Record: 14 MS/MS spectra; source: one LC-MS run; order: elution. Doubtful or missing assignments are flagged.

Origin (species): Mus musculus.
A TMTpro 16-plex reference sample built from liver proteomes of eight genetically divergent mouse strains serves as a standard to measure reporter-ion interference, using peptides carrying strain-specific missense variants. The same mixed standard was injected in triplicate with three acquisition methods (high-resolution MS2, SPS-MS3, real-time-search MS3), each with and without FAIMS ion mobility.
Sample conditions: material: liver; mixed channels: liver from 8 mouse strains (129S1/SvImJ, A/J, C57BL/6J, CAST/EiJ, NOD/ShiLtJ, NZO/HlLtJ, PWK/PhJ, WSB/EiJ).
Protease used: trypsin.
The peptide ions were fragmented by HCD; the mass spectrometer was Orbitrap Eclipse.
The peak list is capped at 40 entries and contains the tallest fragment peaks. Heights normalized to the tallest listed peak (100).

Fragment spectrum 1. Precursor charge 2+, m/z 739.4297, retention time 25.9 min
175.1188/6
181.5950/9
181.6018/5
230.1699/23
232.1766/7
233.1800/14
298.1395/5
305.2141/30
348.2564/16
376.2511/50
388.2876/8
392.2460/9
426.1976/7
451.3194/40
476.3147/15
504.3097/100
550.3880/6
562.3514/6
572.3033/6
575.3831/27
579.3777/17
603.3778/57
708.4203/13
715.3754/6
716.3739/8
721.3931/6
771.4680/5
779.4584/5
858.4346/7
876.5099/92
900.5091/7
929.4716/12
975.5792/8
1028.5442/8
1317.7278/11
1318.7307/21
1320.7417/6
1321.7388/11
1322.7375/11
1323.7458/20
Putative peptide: [TMTpro]-STGYGSAVK[TMTpro]
Certainty: low, 55%
Peak labels: [(305.21, "cleaved tag"), (392.25, "b1"), (451.32, "y1"), (550.39, "y2")]

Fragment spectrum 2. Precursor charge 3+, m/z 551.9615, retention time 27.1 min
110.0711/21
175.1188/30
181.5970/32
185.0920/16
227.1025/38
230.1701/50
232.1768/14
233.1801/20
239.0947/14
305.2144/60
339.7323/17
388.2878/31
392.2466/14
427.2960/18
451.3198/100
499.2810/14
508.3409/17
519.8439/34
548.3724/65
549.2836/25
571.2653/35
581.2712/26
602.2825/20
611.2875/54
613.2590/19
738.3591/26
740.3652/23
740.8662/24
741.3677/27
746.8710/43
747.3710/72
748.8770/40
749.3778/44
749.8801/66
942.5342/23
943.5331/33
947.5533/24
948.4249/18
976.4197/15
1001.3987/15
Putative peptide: no peptide assigned

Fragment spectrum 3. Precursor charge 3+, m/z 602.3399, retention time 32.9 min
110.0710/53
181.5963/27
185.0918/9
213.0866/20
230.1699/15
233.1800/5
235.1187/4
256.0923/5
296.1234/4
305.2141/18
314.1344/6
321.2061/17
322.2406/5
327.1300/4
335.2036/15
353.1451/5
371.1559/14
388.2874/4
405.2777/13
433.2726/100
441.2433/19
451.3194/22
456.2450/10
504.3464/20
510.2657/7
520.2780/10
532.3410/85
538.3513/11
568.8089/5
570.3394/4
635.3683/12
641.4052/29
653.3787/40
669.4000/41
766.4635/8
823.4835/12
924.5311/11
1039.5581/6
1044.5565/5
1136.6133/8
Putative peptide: [TMTpro]-QVHPDTGIS[Formyl]SK[TMTpro]
Certainty: high, 85%
Peak labels: [(110.07, "Imm-H"), (185.09, "internal PD-CO"), (213.09, "internal PD"), (235.12, "internal HP"), (296.12, "internal PDT-H2O"), (305.21, "cleaved tag"), (314.13, "internal PDT"), (335.20, "b3^2+"), (371.16, "internal PDTG"), (405.28, "a1"), (433.27, "b1"), (441.24, "b5^2+"), (451.32, "y1"), (504.35, "a2"), (520.28, "b7^2+"), (532.34, "b2"), (538.35, "y2"), (568.81, "y8^2+"), (635.37, "y3-H2O"), (641.41, "a3"), (653.38, "y3"), (669.40, "b3"), (823.48, "y5"), (924.53, "y6"), (1039.56, "b7"), (1136.61, "y8")]

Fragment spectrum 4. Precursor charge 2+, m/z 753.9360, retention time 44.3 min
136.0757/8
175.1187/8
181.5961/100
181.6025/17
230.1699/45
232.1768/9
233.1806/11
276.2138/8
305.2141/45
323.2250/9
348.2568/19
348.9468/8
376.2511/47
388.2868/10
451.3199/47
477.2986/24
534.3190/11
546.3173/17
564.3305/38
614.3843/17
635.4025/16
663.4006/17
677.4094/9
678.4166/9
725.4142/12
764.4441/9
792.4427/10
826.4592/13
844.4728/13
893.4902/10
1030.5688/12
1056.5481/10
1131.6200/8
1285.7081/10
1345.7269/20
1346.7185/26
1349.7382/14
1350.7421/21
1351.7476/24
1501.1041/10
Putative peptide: [TMTpro]-ATSVTT[Formyl]YK[TMTpro]
Certainty: low, 55%
Other possibilities: [TMTpro]-ATSVT[Formyl]TYK[TMTpro], very low, 35%
These differ only in where the modification sits.
Peak labels (first sequence): [(136.08, "Imm-Y"), (305.21, "cleaved tag"), (348.26, "a1"), (376.25, "b1"), (451.32, "y1"), (477.30, "b2"), (546.32, "b3-H2O"), (564.33, "b3"), (614.38, "y2"), (635.40, "a4"), (663.40, "b4"), (725.41, "y3-H2O"), (764.44, "b5"), (826.46, "y4-H2O"), (844.47, "y4"), (893.49, "b6"), (1030.57, "y6"), (1056.55, "b7"), (1131.62, "y7")]

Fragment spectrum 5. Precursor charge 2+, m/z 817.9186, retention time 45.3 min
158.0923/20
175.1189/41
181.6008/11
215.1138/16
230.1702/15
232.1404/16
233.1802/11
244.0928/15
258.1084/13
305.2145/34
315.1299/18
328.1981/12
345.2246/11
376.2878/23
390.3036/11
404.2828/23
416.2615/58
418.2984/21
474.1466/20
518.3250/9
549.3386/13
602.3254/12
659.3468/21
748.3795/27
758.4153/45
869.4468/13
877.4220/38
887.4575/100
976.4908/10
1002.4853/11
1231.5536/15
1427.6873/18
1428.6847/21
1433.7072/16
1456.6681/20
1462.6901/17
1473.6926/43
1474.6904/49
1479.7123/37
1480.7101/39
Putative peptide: [TMTpro]-VNS[Formyl]DEVGGEALGR
Certainty: high, 90%
Peak labels: [(158.09, "y1-NH3"), (175.12, "y1"), (215.11, "y2-NH3"), (232.14, "y2"), (244.09, "internal GGE"), (258.11, "internal GEA"), (305.21, "cleaved tag"), (315.13, "internal GGEA"), (328.20, "y3-NH3"), (345.22, "y3"), (376.29, "a1"), (404.28, "b1"), (416.26, "y4"), (474.15, "internal NS[Formyl]DE"), (518.33, "b2"), (602.33, "y6"), (659.35, "y7"), (748.38, "b4"), (758.42, "y8"), (869.45, "y9-H2O"), (877.42, "b5"), (887.46, "y9"), (976.49, "b6"), (1002.49, "y10"), (1231.55, "y12")]

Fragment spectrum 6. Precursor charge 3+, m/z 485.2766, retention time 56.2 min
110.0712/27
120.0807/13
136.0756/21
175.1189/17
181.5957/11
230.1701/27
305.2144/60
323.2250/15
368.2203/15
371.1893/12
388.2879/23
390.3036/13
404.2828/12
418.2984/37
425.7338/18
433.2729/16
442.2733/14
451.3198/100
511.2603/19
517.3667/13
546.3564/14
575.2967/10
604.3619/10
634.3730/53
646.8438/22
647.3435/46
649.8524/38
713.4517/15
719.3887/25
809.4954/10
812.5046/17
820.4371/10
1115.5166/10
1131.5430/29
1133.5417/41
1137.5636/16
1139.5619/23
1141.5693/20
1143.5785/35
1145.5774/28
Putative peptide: [TMTpro]-IGEDYVK[TMTpro] with a sodium ion in place of a proton (+21.982 Da) (unlocalised)
Certainty: high, 90%
Peak labels: [(136.08, "Imm-Y"), (305.21, "cleaved tag"), (390.30, "a1"), (418.30, "b1"), (425.73, "y4^2+"), (451.32, "y1"), (604.36, "b3"), (713.45, "y3")]

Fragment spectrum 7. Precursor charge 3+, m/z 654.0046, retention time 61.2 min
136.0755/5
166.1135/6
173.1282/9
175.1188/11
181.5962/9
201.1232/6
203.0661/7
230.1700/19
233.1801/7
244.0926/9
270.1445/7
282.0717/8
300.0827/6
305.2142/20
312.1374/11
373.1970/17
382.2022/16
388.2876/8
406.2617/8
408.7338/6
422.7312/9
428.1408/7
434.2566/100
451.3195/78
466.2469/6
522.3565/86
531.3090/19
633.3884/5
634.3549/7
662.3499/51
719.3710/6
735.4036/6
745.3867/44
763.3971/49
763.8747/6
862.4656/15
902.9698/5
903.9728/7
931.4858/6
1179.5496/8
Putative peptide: [TMTpro]-EPMTVSS[Formyl]DQMAK[TMTpro]
Certainty: moderate, 75%
Other possibilities: [TMTpro]-EPMTVS[Formyl]SDQMAK[TMTpro], very low, 10%
These differ only in where the modification sits.
Peak labels (first sequence): [(173.13, "internal TV-CO"), (201.12, "internal TV"), (203.07, "internal SS[Formyl]"), (244.09, "internal DQ"), (305.21, "cleaved tag"), (406.26, "a1"), (434.26, "b1"), (451.32, "y1"), (522.36, "y2"), (531.31, "b2"), (634.35, "a3"), (662.35, "b3"), (735.40, "a4"), (745.39, "b4-H2O"), (763.40, "b4"), (763.87, "y11^2+"), (862.47, "b5"), (931.49, "b6-H2O"), (1179.55, "b8")]

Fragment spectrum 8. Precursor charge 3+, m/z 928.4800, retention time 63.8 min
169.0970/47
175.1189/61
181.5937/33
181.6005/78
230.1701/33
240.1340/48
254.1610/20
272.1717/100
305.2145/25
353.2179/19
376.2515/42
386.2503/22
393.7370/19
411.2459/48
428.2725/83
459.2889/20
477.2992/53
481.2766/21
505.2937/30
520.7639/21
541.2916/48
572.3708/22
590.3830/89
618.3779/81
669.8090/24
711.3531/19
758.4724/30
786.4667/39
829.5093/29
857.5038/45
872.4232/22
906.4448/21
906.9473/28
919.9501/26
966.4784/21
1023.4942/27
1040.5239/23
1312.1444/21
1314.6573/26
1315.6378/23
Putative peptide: [TMTpro]-ATIPAALQAQES[Formyl]TEGPGTGQDRPR
Certainty: very low, 15%
Other possibilities: [TMTpro]-ATIPAALQAQEST[Formyl]EGPGTGQDRPR, very low, 10%; [TMTpro]-AT[Formyl]IPAALQAQESTEGPGTGQDRPR, very low, 5%
These differ only in where the modification sits.
Peak labels (first sequence): [(169.10, "internal PA"), (175.12, "y1"), (240.13, "internal PAA"), (254.16, "y2-H2O"), (272.17, "y2"), (305.21, "cleaved tag"), (353.22, "internal IPAA"), (376.25, "b1"), (411.25, "y3-NH3"), (428.27, "y3"), (459.29, "b2-H2O"), (477.30, "b2"), (481.28, "internal PAALQ"), (520.76, "y10^2+"), (572.37, "b3-H2O"), (590.38, "b3"), (711.35, "y6-NH3"), (758.47, "b5"), (829.51, "b6"), (966.48, "y9-NH3"), (1023.49, "y10-NH3"), (1040.52, "y10")]

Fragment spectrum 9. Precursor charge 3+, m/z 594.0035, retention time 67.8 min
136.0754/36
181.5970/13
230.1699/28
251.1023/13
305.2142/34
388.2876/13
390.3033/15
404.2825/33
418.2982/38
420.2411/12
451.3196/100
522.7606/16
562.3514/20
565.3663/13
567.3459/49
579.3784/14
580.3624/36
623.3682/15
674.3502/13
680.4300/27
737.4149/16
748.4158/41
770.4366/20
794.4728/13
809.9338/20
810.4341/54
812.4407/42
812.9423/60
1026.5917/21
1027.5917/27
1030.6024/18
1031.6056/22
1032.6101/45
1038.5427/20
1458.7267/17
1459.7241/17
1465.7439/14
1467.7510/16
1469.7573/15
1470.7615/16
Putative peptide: [TMTpro]-LVSESSDVVSK[TMTpro] plus a sodium ion in place of a proton (+21.982 Da), site not determined
Certainty: very low, 30%
Peak labels: [(305.21, "cleaved tag"), (390.30, "a1"), (418.30, "b1"), (451.32, "y1")]

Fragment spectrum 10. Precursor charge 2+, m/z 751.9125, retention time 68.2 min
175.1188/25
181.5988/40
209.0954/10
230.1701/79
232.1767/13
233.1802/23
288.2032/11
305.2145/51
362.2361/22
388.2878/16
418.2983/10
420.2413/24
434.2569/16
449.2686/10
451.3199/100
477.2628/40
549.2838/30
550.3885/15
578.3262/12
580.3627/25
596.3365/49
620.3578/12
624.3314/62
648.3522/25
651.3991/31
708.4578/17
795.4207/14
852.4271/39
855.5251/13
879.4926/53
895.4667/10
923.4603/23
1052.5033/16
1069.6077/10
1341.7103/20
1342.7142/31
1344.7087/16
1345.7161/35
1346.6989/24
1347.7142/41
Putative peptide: [TMTpro]-GS[Formyl]FPMAEK[TMTpro]
Certainty: high, 90%
Peak labels: [(305.21, "cleaved tag"), (362.24, "b1"), (449.27, "a2"), (451.32, "y1"), (477.26, "b2"), (580.36, "y2"), (596.34, "a3"), (624.33, "b3"), (651.40, "y3"), (852.43, "b5"), (879.49, "y5"), (895.47, "a6"), (923.46, "b6"), (1052.50, "b7")]

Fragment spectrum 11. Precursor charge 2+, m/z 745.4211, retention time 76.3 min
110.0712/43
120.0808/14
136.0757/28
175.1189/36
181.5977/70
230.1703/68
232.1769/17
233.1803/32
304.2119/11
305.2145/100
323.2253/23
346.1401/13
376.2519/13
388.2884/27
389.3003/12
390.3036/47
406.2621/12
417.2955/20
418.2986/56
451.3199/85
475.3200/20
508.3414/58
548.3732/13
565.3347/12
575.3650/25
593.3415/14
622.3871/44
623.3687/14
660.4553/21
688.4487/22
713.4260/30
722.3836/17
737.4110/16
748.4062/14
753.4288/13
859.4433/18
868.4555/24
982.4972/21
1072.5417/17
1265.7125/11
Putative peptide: [TMTpro]-IGFMNN[Deamidated]GK[TMTpro]
Certainty: very high, 99%
Peak labels: [(120.08, "Imm-F"), (305.21, "cleaved tag"), (390.30, "a1"), (418.30, "b1"), (451.32, "y1"), (475.32, "b2"), (508.34, "y2"), (622.39, "b3"), (623.37, "y3"), (737.41, "y4"), (753.43, "b4"), (868.46, "y5"), (982.50, "b6"), (1072.54, "y7")]

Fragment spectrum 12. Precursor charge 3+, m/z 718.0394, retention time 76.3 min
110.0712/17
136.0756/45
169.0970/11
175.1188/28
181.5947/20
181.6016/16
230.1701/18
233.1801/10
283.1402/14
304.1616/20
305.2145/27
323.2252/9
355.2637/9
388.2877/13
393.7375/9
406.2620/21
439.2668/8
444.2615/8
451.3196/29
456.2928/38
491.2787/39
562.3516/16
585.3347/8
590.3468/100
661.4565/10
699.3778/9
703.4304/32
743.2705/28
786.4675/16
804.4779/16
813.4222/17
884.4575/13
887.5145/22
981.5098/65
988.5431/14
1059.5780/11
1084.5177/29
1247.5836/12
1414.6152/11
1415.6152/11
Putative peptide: [TMTpro]-GEVITTYCPANNEPIAR
Certainty: very high, 99%
Peak labels: [(136.08, "Imm-Y"), (169.10, "internal PA"), (175.12, "y1"), (283.14, "internal PAN"), (305.21, "cleaved tag"), (439.27, "y4-NH3"), (456.29, "y4"), (491.28, "b2"), (562.35, "a3"), (585.33, "y5"), (590.35, "b3"), (699.38, "y6"), (703.43, "b4"), (786.47, "b5-H2O"), (804.48, "b5"), (813.42, "y7"), (884.46, "y8"), (887.51, "b6-H2O"), (981.51, "y9"), (1084.52, "y10"), (1247.58, "y11")]

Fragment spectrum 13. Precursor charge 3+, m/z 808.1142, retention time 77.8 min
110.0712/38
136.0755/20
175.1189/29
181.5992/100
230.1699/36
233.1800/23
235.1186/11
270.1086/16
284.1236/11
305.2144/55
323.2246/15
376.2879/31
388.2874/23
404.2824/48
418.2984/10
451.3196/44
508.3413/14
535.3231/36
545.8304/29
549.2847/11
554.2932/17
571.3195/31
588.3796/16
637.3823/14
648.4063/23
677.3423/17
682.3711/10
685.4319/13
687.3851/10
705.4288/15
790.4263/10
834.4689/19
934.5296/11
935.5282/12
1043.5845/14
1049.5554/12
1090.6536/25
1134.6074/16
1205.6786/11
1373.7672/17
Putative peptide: [TMTpro]-VMLGETNPADSK[TMTpro]PGT[Formyl]IR
Certainty: high, 85%
Peak labels: [(175.12, "y1"), (284.12, "internal PAD"), (305.21, "cleaved tag"), (376.29, "a1"), (404.28, "b1"), (535.32, "b2"), (545.83, "y7^2+"), (554.29, "y5-NH3"), (571.32, "y5"), (648.41, "b3"), (687.39, "y10^2+"), (705.43, "b4"), (834.47, "b5"), (1049.56, "b7"), (1090.65, "y7"), (1205.68, "y8"), (1373.77, "y10")]

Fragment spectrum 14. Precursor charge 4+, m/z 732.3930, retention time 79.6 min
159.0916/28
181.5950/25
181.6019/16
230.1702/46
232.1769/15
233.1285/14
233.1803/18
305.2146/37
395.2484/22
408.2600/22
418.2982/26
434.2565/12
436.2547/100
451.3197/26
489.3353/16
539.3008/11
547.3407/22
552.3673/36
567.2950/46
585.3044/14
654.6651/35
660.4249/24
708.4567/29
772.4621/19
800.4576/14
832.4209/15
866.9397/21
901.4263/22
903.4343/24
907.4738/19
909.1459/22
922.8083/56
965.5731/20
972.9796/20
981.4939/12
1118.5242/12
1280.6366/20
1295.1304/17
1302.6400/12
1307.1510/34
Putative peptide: [TMTpro]-IAS[Formyl]GRPYNPSMSRPDAWGVTK[TMTpro]
Certainty: very low, 15%
Other possibilities: [TMTpro]-IASGRPYNPS[Formyl]MSRPDAWGVTK[TMTpro], very low, 10%; [TMTpro]-IASGRPYNPSMS[Formyl]RPDAWGVTK[TMTpro], very low, 10%
These differ only in where the modification sits.
Peak labels (first sequence): [(159.09, "Imm-W"), (305.21, "cleaved tag"), (418.30, "b1"), (451.32, "y1"), (489.34, "b2"), (539.30, "b7^2+"), (552.37, "y2"), (654.67, "b15^3+"), (708.46, "y4"), (800.46, "b5-NH3"), (866.94, "b13-NH3^2+"), (965.57, "y6"), (972.98, "b15-NH3^2+"), (981.49, "b15^2+")]